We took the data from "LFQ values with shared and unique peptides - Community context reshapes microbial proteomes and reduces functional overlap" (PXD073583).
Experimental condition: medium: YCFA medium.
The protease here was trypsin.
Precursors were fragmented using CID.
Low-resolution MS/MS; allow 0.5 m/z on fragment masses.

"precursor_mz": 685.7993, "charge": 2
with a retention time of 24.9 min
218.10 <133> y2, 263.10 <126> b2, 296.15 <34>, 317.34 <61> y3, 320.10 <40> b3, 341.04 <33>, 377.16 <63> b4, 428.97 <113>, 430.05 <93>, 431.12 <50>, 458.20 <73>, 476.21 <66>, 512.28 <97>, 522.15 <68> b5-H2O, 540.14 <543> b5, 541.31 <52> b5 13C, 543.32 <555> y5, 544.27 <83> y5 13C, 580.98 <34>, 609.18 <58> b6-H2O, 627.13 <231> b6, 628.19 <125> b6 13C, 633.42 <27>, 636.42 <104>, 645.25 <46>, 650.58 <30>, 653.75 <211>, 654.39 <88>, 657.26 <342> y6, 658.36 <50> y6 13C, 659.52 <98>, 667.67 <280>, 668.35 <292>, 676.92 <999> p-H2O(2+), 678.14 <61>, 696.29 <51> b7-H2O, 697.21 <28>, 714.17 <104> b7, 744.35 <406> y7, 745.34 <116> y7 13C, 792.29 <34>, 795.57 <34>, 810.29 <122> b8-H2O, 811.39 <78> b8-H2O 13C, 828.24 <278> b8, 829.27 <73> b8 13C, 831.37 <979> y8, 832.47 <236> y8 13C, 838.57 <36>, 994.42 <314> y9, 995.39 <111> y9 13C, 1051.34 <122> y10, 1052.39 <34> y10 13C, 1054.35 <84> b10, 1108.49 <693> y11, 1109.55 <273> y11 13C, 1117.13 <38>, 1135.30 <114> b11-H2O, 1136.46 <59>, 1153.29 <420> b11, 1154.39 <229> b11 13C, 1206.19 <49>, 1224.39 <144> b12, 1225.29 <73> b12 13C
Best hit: DM(+15.99)GGYSSNPEVAK [99%]
Modified residues: oxidation on M2 | Formula: C56H87N15O23S | Bonds covered: 10 of 12 | Precursor neutral mass: 1369.584 Da | Order not shown by the fragments: D1-M2, P9-E10